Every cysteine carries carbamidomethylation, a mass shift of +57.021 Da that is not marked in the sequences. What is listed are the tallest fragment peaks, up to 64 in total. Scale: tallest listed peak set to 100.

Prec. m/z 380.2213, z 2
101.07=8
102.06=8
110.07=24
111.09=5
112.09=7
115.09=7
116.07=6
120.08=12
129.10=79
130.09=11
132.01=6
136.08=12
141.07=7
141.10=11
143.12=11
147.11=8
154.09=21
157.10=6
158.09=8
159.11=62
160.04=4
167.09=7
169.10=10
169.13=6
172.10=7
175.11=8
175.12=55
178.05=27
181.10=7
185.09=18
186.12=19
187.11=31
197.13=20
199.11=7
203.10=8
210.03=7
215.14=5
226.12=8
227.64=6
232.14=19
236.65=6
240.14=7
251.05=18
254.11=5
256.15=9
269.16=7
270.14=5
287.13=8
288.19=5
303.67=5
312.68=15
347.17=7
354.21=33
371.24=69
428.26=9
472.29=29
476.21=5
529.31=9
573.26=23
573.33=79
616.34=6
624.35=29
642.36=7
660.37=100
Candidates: {"VSTTPVR": 0.99}
Share of listed intensity explained: 53%
Bonds covered: 5 of 6
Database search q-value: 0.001
Species: Macrostomum lignano
Residues whose order the peaks leave open: P5-V6
Ions assigned:
ion	m/z
Imm-R-17	112.09
y1-17	158.09
a2	159.11
b2-18	169.10
internal-PV-28	169.13
internal-TT-28	175.11
y1	175.12
internal-TP-18	181.10
internal-TT-18	185.09
b2	187.11
internal-PV	197.13
internal-TP	199.11
internal-TT	203.10
y4-18^2+	227.64
y4^2+	236.65
b3-18	270.14
y3-17	354.21
y3	371.24
y4	472.29
y5	573.33
y6-18	642.36
y6	660.37

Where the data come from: The analysed material came from Macrostomum lignano. The sample: strain: DV1; material: adhesive footprints. Proteins were proteolysed with trypsin. Mass spectrometer: Q Exactive. Fragmentation method: HCD.